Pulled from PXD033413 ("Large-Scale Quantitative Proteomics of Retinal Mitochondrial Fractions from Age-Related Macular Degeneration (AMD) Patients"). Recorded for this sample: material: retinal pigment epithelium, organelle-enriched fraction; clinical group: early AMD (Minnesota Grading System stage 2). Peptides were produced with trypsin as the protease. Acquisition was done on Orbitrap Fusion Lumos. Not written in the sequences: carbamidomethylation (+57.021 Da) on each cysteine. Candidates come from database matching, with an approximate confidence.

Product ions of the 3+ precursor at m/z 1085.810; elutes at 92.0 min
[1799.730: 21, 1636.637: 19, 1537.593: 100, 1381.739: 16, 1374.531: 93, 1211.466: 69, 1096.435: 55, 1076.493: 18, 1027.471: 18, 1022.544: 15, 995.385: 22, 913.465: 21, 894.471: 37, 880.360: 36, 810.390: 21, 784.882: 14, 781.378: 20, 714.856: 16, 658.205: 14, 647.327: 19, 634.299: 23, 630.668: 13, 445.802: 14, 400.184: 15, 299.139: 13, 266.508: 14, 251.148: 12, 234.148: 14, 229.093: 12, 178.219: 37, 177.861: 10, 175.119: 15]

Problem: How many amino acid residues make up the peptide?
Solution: 27 residues long.

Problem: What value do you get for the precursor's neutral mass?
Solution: M = (m/z − 1.00728) × 3 = 3254.408 Da.

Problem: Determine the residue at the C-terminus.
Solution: Arginine (R).

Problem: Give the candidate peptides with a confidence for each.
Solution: GTKEDLHLPSTNYYVYYDTDMDQAMER (99%)

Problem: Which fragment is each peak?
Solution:
m/z 175.119: y1
m/z 634.299: y5
m/z 880.360: y7
m/z 995.385: y8
m/z 1096.435: y9
m/z 1211.466: y10
m/z 1374.531: y11
m/z 1537.593: y12
m/z 1636.637: y13
m/z 1799.730: y14
m/z 781.378: b7
m/z 894.471: b8
m/z 647.327: b12 2+
m/z 810.390: b14 2+
m/z 251.148: int LH
m/z 400.184: int PSTN

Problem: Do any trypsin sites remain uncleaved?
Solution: The sequence shows 1: after K3.

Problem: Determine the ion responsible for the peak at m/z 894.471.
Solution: You are looking at b8 at m/z 894.471, which corresponds to the first 8 residues (GTKEDLHL), charge 1+.